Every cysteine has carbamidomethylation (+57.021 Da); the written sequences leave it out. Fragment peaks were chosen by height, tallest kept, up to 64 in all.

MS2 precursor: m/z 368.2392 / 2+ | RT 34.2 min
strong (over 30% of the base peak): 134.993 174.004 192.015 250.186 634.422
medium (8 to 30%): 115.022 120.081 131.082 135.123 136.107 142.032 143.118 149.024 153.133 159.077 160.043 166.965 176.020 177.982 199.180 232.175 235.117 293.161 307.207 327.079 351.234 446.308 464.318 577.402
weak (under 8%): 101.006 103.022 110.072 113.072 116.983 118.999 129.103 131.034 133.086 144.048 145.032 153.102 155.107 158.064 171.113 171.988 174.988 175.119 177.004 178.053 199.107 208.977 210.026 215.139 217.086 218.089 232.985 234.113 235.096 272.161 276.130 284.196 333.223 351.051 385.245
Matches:
1) TGLITPK[Label:13C(6)] (prob. 99%)
Intensity explained: 49%
Cleavages seen: 6 of 6
Source protein: DNA mismatch repair protein Msh6 (Msh6, P54276)
Taxon: Mus musculus
Neutral mass: 734.464 Da
Fragment matches: 131.08 -> a_2, 135.12 -> y_1-H2O, 136.11 -> y_1-NH3, 143.12 -> GL-CO internal, 153.13 -> y_1, 159.08 -> b_2, 171.11 -> GL internal, 199.11 -> TP internal, 215.14 -> IT internal, 232.18 -> y_2-H2O, 250.19 -> y_2, 272.16 -> b_3, 284.20 -> GLI internal, 333.22 -> y_3-H2O, 351.23 -> y_3, 385.25 -> b_4, 446.31 -> y_4-H2O, 464.32 -> y_4, 577.40 -> y_5, 634.42 -> y_6

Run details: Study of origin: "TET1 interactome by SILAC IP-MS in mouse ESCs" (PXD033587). Sample origin: Mus musculus. Sample details: material: embryonic stem cells; silac mix: Tet1 FLAG IP (light) vs empty vector IP (heavy). Proteolysis was carried out with trypsin. Data were collected with HCD fragmentation on LTQ Orbitrap Velos.